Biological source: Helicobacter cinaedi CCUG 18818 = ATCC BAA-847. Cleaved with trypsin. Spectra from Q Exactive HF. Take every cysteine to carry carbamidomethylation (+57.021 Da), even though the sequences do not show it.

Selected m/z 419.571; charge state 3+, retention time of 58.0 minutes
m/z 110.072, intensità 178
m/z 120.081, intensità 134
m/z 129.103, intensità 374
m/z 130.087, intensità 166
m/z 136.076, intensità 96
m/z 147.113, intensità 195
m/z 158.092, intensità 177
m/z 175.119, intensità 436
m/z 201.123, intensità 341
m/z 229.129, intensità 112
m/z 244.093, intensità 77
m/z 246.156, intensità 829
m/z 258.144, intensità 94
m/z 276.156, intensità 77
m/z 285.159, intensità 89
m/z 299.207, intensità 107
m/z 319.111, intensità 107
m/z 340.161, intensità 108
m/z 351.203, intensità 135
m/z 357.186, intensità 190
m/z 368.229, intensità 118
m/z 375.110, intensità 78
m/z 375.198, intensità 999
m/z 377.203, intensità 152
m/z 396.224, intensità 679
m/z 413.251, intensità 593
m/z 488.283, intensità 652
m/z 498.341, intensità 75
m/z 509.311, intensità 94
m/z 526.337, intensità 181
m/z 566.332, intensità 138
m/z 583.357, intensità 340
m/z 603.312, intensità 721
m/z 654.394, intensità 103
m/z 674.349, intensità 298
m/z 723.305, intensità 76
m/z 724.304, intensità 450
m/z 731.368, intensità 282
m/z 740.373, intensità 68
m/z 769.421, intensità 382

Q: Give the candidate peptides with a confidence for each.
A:
* KGINLGADIEAR, near certain, 99%

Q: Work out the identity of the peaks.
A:
  175.119 y1 +R
  246.156 y2 +A
  375.198 y3 +E
  488.283 y4 +I
  603.312 y5 +D
  674.349 y6 +A
  731.368 y7 +G
  299.207 b3 +KGI
  413.251 b4 +N
  526.337 b5 +L
  583.357 b6 +G
  654.394 b7 +A
  769.421 b8 +D
  158.092 y1-NH3
  229.129 y2-NH3
  357.186 y3-H2O
  396.224 b4-NH3
  509.311 b5-NH3
  566.332 b6-NH3
  498.341 a5
  244.093 int. GAD
  285.159 int. GIN

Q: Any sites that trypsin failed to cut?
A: Cleavage did not occur after K1; the total is 1.

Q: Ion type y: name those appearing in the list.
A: y1, y2, y3, y4, y5, y6 and y7.

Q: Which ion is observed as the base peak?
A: m/z 375.198 is labelled y3, which refers to the last 3 residues (EAR), charge 1+.

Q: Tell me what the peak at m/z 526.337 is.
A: The peak at m/z 526.337 is assigned to b5, which represents the first 5 residues (KGINL), charge 1+.